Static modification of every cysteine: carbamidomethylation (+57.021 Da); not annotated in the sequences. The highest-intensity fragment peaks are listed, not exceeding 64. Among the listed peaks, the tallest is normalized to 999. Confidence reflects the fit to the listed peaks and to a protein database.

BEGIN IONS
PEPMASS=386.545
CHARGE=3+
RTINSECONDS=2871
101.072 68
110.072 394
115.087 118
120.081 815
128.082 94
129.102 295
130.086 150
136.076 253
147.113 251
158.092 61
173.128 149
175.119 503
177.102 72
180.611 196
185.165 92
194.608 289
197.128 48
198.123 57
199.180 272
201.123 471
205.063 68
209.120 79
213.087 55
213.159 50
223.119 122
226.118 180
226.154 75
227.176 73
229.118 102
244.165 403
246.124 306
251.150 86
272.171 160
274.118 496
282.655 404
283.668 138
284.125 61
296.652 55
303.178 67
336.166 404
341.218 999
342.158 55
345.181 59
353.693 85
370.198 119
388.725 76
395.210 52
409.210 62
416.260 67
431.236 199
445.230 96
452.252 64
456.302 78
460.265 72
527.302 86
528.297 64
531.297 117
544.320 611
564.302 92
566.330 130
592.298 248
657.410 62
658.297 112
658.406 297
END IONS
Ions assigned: [(147.113, "y1"), (244.165, "y2"), (341.218, "y3"), (566.330, "y5"), (283.668, "y5²⁺"), (251.150, "b2"), (194.608, "b3²⁺"), (445.230, "b4"), (223.119, "b4²⁺"), (592.298, "b5"), (296.652, "b5²⁺"), (345.181, "b6²⁺"), (409.210, "b7²⁺"), (129.102, "y1-H2O"), (130.086, "y1-NH3"), (226.154, "y2-H2O"), (452.252, "y4-NH3"), (370.198, "b3-H2O"), (564.302, "a5"), (342.158, "int. HGF"), (101.072, "imm(Q)"), (110.072, "imm(H)"), (120.081, "imm(F)")]
Call: HLHGFPQPPK
Assignment confidence: confident
Molecular formula: C55H80N16O12
Explained intensity: 42%
Backbone bonds with an ion: 8 of 9
Species: Mus musculus
Measured neutral mass: 1156.613 Da

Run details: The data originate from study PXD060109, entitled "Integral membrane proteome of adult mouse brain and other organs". The material is from Mus musculus. Sample conditions: genotype: wild type; material: intestine; extract: integral membrane fraction (carbonate-extracted); time: adult. The peptides result from digestion with trypsin.